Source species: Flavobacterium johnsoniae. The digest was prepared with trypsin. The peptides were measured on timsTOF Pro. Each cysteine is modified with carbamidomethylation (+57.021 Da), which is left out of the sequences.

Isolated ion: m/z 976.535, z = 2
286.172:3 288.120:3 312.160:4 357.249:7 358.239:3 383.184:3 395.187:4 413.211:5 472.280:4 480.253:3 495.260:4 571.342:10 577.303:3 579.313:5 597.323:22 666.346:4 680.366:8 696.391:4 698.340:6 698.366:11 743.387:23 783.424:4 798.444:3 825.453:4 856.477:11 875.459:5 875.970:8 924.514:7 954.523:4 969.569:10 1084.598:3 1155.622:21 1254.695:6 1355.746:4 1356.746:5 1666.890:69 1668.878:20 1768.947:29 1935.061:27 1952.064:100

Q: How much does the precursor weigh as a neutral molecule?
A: Applying (m/z − 1.00728) × 2 yields 1951.055 Da.

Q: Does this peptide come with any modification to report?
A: The answer is no.

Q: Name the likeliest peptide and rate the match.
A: LATPDVTVADLIGDVDPIK
Reliability: 0.99

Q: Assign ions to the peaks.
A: 286.17 = b3 | 357.25 = y3 | 472.28 = y4 | 480.25 = b5-H2O | 571.34 = y5 | 579.31 = b6-H2O | 597.32 = b6 | 680.37 = b7-H2O | 698.37 = b7 | 743.39 = y7 | 856.48 = y8 | 875.46 = y17-H2O 2+ | 875.97 = y17-NH3 2+ | 969.57 = y9 | 1084.60 = y10 | 1155.62 = y11 | 1254.70 = y12 | 1355.75 = y13 | 1356.75 = y13 13C | 1666.89 = y16 | 1952.06 = precursor

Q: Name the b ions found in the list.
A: b3, b6 and b7.

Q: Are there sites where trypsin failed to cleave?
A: Count: 0.

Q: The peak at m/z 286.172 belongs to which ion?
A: The annotation at m/z 286.172 is b3, which stands for the first 3 residues (LAT), charge 1+.

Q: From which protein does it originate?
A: Magnesium chelatase (BKM63_21225, A0A1J7C2I7), residues 136 to 154 (other genes whose proteins hold it: 1).